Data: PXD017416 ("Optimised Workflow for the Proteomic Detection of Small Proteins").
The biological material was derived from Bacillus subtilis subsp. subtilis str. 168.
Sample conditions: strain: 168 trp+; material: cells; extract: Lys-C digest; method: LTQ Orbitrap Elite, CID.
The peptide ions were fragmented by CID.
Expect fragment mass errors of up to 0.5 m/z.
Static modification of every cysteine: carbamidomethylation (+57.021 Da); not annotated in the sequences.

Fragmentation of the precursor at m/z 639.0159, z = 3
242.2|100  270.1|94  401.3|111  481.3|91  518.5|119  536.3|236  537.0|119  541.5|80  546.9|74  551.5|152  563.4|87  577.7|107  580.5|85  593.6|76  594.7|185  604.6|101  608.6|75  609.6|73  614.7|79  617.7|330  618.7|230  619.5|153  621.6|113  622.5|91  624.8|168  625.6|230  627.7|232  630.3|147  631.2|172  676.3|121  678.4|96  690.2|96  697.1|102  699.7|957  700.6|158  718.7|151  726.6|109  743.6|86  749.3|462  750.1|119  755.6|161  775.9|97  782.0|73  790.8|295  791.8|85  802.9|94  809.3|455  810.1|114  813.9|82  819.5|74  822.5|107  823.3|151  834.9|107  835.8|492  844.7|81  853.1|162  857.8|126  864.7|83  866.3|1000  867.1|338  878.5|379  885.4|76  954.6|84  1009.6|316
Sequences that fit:
#1 AISFVGSKPVGEYVYK(carb)K, 0.40
#2 AISFVGSK(carb)PVGEYVYKK, 0.25
#3 another sequence or form, 0.35
These differ only in where the modification sits.
Precursor neutral mass: 1914.026 Da
Annotated peaks, assuming the first:
y(3): 481.3
b(5): 518.5
y(9)^2+ or y(4)-NH3: 563.4
y(4): 580.5
y(10)^2+: 627.7
y(12)^2+: 699.7
y(5): 743.6
y(13)^2+: 749.3
y(14)^2+: 822.5
y(15)^2+: 866.3
b(16)^2+: 885.4